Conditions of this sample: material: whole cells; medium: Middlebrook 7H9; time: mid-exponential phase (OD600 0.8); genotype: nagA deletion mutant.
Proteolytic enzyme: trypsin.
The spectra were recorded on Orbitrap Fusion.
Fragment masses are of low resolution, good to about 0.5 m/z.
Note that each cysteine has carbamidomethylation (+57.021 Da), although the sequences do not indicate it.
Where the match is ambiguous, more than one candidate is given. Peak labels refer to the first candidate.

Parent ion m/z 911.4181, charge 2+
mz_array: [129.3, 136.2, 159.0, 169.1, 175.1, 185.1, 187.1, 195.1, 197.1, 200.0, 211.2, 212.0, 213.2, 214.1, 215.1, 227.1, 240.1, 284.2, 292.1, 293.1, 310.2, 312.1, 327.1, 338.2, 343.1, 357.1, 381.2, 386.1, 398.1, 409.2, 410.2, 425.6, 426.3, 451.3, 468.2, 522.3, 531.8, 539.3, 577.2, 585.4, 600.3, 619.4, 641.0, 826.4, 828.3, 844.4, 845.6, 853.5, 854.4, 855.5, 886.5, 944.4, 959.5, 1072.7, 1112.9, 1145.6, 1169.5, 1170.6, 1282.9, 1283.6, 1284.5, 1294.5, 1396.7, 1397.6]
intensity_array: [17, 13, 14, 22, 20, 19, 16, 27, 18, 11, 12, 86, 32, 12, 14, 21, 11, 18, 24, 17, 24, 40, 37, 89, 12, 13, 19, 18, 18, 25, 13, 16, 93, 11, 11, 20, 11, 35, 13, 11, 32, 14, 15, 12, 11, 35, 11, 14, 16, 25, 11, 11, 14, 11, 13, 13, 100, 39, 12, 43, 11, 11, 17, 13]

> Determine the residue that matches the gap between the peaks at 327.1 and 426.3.
Gap of 99.2 observed, consistent with residue mass 99.1 for valine (V).

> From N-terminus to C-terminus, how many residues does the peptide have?
Residues: 15.

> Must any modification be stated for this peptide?
No, nothing to report.

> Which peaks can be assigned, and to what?
136.2 -> Y immonium, 175.1 -> y1, 195.1 -> b2-17, 212.0 -> b2, 310.2 -> b3-17, 327.1 -> b3, 338.2 -> y2, 409.2 -> b4-17, 426.3 -> b4, 522.3 -> b5-17, 539.3 -> b5, 585.4 -> y9^2, 600.3 -> y4, 826.4 -> y6-18, 844.4 -> y6, 854.4 -> y14^2, 959.5 -> y7, 1169.5 -> y9, 1170.6 -> y9 M+1, 1283.6 -> y10, 1284.5 -> y10 M+1, 1396.7 -> y11, 1397.6 -> y11 M+1

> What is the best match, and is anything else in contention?
#1 NPDVINPLDEDFDYR: 99%